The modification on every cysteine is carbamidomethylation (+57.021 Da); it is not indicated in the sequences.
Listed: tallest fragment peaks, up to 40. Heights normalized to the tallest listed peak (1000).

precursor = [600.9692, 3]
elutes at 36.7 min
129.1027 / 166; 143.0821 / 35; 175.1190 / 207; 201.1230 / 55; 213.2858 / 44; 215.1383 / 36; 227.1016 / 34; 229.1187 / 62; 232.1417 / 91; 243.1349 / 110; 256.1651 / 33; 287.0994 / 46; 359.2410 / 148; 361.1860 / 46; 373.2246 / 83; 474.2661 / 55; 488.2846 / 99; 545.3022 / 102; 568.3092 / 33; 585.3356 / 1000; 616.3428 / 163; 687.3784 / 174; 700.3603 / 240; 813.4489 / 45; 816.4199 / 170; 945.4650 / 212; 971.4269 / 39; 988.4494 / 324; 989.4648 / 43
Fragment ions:
mz,ion
175.1190,y1
359.2410,y3
488.2846,y4
585.3356,y5
700.3603,y6
813.4489,y7
373.2246,b3
988.4494,b10
568.3092,y5-NH3
971.4269,b10-NH3
201.1230,internal-LS
227.1016,internal-PE
229.1187,internal-DI
287.0994,internal-GGGD
Peptide matches:
* KMLSNQGGGDIDPEALR 90%
Calculated monoisotopic mass: 1799.8836 Da | Error: +1.2 ppm | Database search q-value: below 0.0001 | Order not fixed by the main ion series: K1-L3, S4-D10, A15-L16

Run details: The sample material stems from Microbacterium sp. The sample: strain: HG3. Digestion: trypsin. For these measurements the instrument was Q Exactive HF.